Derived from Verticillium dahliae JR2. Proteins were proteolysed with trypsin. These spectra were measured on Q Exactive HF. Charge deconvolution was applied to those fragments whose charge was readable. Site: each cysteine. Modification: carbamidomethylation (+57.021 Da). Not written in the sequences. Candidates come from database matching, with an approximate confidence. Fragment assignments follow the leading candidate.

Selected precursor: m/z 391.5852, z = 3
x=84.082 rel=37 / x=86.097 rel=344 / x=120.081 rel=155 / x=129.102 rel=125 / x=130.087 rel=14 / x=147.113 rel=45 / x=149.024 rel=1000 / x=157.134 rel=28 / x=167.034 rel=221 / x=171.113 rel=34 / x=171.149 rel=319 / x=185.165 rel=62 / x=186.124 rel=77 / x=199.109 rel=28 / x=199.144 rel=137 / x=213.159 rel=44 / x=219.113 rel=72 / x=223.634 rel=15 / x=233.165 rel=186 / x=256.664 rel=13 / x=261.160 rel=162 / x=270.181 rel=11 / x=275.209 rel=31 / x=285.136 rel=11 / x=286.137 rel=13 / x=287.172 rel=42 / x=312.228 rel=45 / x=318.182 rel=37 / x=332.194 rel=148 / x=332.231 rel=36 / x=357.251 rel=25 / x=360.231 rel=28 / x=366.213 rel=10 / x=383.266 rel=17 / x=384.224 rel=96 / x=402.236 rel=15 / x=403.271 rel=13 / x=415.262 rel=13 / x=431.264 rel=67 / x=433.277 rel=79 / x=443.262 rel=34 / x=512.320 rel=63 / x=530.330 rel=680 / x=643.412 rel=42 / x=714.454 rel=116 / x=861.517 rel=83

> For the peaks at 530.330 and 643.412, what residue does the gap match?
The residue mass of leucine or isoleucine (L/I) is 113.084, which matches the gap of 113.082.

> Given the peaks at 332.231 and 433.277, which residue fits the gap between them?
The residue matching the gap of 101.046 is threonine (T), residue mass 101.048.

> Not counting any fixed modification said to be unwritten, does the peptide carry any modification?
None.

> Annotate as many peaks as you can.
530.33 is b(5) | 86.10 is Imm-L/I | 171.15 is a(2) | 233.17 is internal LF-28 | 261.16 is internal LF | 120.08 is Imm-F | 199.14 is b(2) | 129.10 is y(1)-18 | 714.45 is y(7) | 384.22 is internal PTGK | 861.52 is y(8) | 433.28 is y(4) | 186.12 is internal GK | 219.11 is internal FA | 431.26 is y(8)^2 | 512.32 is b(5)-18 | 185.17 is internal VL-28 | 312.23 is b(3) | 147.11 is y(1) | 213.16 is internal VL | 287.17 is internal TGK | 643.41 is b(6) | 84.08 is Imm-K-17 | 332.23 is y(3) | 171.11 is internal PT-28 | 275.21 is y(2) | 360.23 is internal VLF | 199.11 is internal PT | 130.09 is y(1)-17 | 415.26 is y(4)-18 | 256.66 is y(5)-18^2

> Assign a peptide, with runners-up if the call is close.
VVLFAIPTGKK
Assignment confidence: almost certain, 99%

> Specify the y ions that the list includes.
y1, y2, y3, y4, y7 and y8.

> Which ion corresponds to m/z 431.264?
Peak m/z 431.264 -> y(8)^2: the last 8 residues (FAIPTGKK), charge 2+.